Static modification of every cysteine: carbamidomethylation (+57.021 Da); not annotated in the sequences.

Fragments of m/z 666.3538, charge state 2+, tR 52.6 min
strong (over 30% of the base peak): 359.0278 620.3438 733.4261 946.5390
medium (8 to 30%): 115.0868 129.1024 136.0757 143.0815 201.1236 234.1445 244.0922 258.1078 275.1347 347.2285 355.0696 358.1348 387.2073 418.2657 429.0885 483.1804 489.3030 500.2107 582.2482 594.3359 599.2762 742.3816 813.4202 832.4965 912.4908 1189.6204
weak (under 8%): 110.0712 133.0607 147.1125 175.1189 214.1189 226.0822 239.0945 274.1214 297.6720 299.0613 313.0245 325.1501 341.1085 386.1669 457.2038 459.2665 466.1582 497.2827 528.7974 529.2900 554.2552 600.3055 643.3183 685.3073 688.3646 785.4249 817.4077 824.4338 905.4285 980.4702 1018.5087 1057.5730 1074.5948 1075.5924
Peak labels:
| m/z | ion |
|---|---|
| 147.1125 | y1 +K |
| 234.1445 | y2 +S |
| 347.2285 | y3 +L |
| 418.2657 | y4 +A |
| 489.3030 | y5 +A |
| 620.3438 | y6 +M |
| 733.4261 | y7 +I |
| 832.4965 | y8 +V |
| 946.5390 | y9 +N |
| 1074.5948 | y10 +Q |
| 1189.6204 | y11 +D |
| 143.0815 | b2 +AA |
| 258.1078 | b3 +D |
| 386.1669 | b4 +Q |
| 500.2107 | b5 +N |
| 599.2762 | b6 +V |
| 129.1024 | y1-H2O |
| 1057.5730 | y10-NH3 |
| 528.7974 | y10-H2O 2+ |
| 529.2900 | y10-NH3 2+ |
| 483.1804 | b5-NH3 |
| 582.2482 | b6-NH3 |
| 115.0868 | a2 |
| 201.1236 | int(LS) |
| 214.1189 | int(NV) |
| 244.0922 | int(DQ) |
| 274.1214 | int(MAA) |
| 358.1348 | int(DQN) |
| 387.2073 | int(IMAA) |
| 457.2038 | int(DQNV) |
| 1075.5924 | y10 M+1 |
Rank 1: AADQNVIMAALSK
Confidence: 99%
Other contenders: nothing close
Modifications: none; Chemical formula: C56H98N16O19S; Theoretical neutral mass: 1330.6915 Da; Bonds covered: 11 of 12; Species: Homo sapiens; Observed mass: 1330.693 Da; Order taken from the database: none

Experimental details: The sample originates from Homo sapiens. The peptide ions were fragmented by HCD.